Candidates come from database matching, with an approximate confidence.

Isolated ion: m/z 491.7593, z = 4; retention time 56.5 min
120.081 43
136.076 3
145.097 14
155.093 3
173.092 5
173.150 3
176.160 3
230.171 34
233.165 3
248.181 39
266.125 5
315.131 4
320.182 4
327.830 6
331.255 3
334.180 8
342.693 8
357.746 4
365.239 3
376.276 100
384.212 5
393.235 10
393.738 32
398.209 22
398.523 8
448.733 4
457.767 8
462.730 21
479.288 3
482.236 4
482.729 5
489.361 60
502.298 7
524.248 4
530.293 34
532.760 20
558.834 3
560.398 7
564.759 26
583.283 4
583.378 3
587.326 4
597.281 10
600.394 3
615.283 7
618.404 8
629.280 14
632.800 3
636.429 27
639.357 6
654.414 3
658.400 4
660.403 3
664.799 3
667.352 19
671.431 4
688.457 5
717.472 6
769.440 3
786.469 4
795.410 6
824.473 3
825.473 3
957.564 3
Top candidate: (tmt)-YHHQEGM(ox)EAFLK(tmt) (confidence 0.99)
Chemical formula: C83[13C]8H136N20[15N]2O24S | Precursor mass error: +2.7 ppm | Intensity explained: 64% | Backbone bonds with an ion: 11 of 11 | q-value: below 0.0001 | Protein: Carboxypeptidase M (Cpm, Q80V42) | Residues: 22-33
Marked peaks:
immonium F 120.081
immonium Y 136.076
whole tag 230.171
int HQ 266.125
int QEG 315.131
b6^3+ 327.830
b3^2+ 334.180
a1 365.239
y1 376.276
b1 393.235
b4^2+ 398.209
b5^2+ 462.730
b6-H2O^2+ 482.236
b6-NH3^2+ 482.729
y2 489.361
a2 502.298
b2 530.293
b7^2+ 564.759
b8^2+ 629.280
y3 636.429
a3 639.357
b9^2+ 664.799
b3 667.352
b4 795.410

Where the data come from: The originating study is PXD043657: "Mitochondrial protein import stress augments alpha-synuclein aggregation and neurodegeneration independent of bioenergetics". The analysed material came from Mus musculus. The sample: material: spinal cord, Triton X-100 insoluble fraction; extract: 0.5% Triton X-100 insoluble fraction. Digested with trypsin. Instrument used: Orbitrap Fusion Lumos.